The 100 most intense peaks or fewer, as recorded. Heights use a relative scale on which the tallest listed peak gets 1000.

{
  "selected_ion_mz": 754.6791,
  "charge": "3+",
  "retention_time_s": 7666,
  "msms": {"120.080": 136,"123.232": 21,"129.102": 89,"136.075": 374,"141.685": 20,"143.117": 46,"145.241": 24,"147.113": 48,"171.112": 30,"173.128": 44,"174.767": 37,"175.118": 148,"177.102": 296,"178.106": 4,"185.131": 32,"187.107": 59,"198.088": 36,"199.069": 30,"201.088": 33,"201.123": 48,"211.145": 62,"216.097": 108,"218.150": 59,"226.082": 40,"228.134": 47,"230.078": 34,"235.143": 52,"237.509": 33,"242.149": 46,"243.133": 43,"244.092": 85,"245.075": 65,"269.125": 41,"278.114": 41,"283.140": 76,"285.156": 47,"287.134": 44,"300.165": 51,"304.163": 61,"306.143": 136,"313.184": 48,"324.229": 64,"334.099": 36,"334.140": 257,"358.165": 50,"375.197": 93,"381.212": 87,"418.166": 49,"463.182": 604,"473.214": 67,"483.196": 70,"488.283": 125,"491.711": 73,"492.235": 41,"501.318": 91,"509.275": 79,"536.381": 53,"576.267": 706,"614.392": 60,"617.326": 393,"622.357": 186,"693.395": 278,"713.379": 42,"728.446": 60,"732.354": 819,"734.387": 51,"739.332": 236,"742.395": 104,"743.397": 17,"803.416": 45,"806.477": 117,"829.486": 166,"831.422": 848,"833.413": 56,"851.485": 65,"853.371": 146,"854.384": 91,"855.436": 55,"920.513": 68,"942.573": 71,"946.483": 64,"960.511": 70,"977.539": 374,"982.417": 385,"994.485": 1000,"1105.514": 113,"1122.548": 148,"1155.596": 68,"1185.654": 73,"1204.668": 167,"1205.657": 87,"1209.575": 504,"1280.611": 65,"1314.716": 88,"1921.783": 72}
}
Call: [Carbamidomethyl]-FEELYNEASQYVDELAER (0.70)
Marked peaks:
| m/z | ion |
|---|---|
| 120.080 | imm. F |
| 136.075 | imm. Y |
| 175.118 | y1 |
| 177.102 | a1 |
| 178.106 | a1 13C |
| 198.088 | internal-SQ-H2O |
| 201.088 | internal-EA |
| 216.097 | internal-SQ |
| 226.082 | internal-NE-H2O |
| 243.133 | internal-EL |
| 244.092 | internal-NE |
| 245.075 | internal-DE |
| 278.114 | internal-YN |
| 287.134 | y2-NH3 |
| 300.165 | y5-H2O 2+ |
| 304.163 | y2 |
| 306.143 | a2 |
| 334.140 | b2 |
| 375.197 | y3 |
| 463.182 | b3 |
| 488.283 | y4 |
| 576.267 | b4 |
| 617.326 | y5 |
| 732.354 | y6 |
| 739.332 | b5 |
| 831.422 | y7 |
| 853.371 | b6 |
| 982.417 | b7 |
| 994.485 | y8 |
| 1105.514 | y9-NH3 |
| 1122.548 | y9 |
| 1209.575 | y10 |
| 1280.611 | y11 |

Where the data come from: The biological material was derived from Staphylococcus aureus. The proteins underwent trypsin digestion. For these measurements the instrument was Orbitrap Fusion Lumos.